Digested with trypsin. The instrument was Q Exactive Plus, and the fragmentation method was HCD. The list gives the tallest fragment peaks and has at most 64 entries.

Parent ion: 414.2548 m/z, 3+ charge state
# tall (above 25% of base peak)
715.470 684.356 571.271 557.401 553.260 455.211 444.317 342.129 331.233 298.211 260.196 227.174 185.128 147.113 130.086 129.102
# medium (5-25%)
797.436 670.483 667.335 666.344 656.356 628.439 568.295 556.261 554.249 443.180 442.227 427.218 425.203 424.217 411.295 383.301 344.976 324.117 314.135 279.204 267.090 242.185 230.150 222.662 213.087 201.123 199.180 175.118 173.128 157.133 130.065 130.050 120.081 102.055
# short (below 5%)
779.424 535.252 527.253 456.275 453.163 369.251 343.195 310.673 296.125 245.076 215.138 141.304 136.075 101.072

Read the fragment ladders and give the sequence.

Precursor: m/z 414.2548; charge: 3+; neutral mass: 1239.743 Da.

The y series goes from the C-terminus, and its starting value is water plus a proton (19.018):
y1 147.113: +128.095 = K
y2 260.196: +113.083 = L/I
y3 331.233: +71.037 = A
y4 444.317: +113.084 = L/I
y5 557.401: +113.084 = L/I
y6 670.483: +113.082 = L/I
What remains between the final y ion and the whole peptide (MH+)? 570.27 = an open gap

b series | from N-terminus | start H+ (1.007):
b2 230.150: +229.143 = possibly K + T
b4 442.227: +212.077 = possibly D + P
b5 571.271: +129.044 = E
b6 684.356: +113.085 = L/I
b7 797.436: +113.080 = L/I

From these steps alone: <229.143><212.077>ELLLALK. I and L are not distinguished.

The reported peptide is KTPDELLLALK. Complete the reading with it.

KT weighs 229.143, for the gap of 229.143.
PD weighs 212.080, for the gap of 212.077.
The whole peptide comes to 1239.744 Da, against 1239.743 measured.

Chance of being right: 99%
What each peak is: 147.113: y1; 260.196: y2; 331.233: y3; 444.317: y4; 222.662: y4++; 557.401: y5; 279.204: y5++; 670.483: y6; 230.150: b2; 442.227: b4; 571.271: b5; 684.356: b6; 797.436: b7; 129.102: y1-H2O; 130.086: y1-NH3; 242.185: y2-H2O; 424.217: b4-H2O; 425.203: b4-NH3; 553.260: b5-H2O; 554.249: b5-NH3; 666.344: b6-H2O; 667.335: b6-NH3; 779.424: b7-H2O; 656.356: a6; 157.133: int. LA-CO; 185.128: int. LA; 199.180: int. LL-CO; 213.087: int. PD; 227.174: int. LL; 245.076: int. DE; 296.125: int. TPD-H2O; 298.211: int. LLA; 314.135: int. TPD; 324.117: int. PDE-H2O; 342.129: int. PDE; 411.295: int. LLLA; 443.180: int. TPDE; 455.211: int. PDEL; 568.295: int. PDELL; 102.055: imm E